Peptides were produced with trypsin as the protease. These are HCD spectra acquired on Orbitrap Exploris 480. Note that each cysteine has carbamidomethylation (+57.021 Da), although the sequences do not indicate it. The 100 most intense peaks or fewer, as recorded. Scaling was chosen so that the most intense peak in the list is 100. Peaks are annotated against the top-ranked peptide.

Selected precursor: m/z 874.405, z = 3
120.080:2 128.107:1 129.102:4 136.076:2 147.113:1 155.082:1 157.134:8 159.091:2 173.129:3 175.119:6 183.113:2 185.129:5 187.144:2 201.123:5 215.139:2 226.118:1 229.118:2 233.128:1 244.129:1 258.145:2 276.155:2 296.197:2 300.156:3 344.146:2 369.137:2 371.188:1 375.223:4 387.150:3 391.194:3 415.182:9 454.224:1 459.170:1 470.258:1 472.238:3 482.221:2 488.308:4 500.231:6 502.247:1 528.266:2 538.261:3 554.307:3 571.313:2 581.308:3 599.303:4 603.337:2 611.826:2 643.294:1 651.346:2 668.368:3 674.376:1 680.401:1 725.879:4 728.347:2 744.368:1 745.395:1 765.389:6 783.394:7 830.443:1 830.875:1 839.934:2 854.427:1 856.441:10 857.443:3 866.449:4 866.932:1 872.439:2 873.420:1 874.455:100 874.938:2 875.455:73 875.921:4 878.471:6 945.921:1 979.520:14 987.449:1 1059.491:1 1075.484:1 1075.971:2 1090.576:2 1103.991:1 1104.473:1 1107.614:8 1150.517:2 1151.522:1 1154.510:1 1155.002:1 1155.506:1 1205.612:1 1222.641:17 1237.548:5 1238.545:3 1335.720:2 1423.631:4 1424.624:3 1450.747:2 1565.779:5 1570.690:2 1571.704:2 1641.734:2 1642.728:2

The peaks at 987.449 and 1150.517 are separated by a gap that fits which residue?
Taking the difference yields 163.068, in agreement with tyrosine (Y), residue mass 163.063.

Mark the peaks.
136.076,imm(Y)
159.091,imm(W)
173.129,a2
175.119,y1
183.113,b2-H2O
201.123,b2
296.197,b3-H2O
581.308,y4
744.368,y5
987.449,y7
1075.484,y16(2+)
1103.991,y17(2+)
1150.517,y8
1151.522,y8 isotope
1154.510,y18(2+)
1155.002,y18(2+) isotope
1155.506,y18(2+) 2nd isotope
1237.548,y9
1238.545,y9 isotope
1423.631,y10
1424.624,y10 isotope

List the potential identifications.
VTITGPYTMAYWSYNEYYKDR
Confidence in the match: 99%

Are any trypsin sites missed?
Missed cleavages: 1; C-terminal to K19.

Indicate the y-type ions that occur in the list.
y1, y4, y5, y7, y8, y9, y10, y16, y17 and y18.